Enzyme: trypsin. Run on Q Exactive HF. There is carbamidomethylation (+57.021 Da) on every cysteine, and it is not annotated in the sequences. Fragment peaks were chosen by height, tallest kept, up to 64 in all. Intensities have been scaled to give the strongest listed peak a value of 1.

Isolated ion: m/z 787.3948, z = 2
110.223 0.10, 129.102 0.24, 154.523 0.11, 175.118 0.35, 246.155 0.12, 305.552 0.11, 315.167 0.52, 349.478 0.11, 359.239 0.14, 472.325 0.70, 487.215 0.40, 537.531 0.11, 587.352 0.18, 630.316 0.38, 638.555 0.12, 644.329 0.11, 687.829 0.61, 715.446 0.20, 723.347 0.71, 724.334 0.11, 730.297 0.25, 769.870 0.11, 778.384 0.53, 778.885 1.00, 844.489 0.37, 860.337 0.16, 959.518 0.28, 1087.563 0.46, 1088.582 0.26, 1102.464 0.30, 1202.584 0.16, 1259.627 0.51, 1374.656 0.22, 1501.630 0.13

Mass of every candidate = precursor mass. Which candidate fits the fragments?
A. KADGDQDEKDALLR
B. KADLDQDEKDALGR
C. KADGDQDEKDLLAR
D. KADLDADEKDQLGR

KADGDQDEKDLLAR, choice C.

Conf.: 0.99
Peaks accounted for: {"778.885": "prec-NH3²⁺", "723.347": "y(13)²⁺", "472.325": "y(4)", "687.829": "y(12)²⁺", "778.384": "prec-H2O²⁺", "315.167": "b(3)", "1259.627": "y(11)", "1087.563": "y(9)", "487.215": "b(5)", "630.316": "y(11)²⁺", "844.489": "y(7)", "175.118": "y(1)", "1102.464": "b(10)", "959.518": "y(8)", "730.297": "b(7)", "1374.656": "y(12)", "715.446": "y(6)", "587.352": "y(5)", "1202.584": "y(10)", "359.239": "y(3)", "246.155": "y(2)"}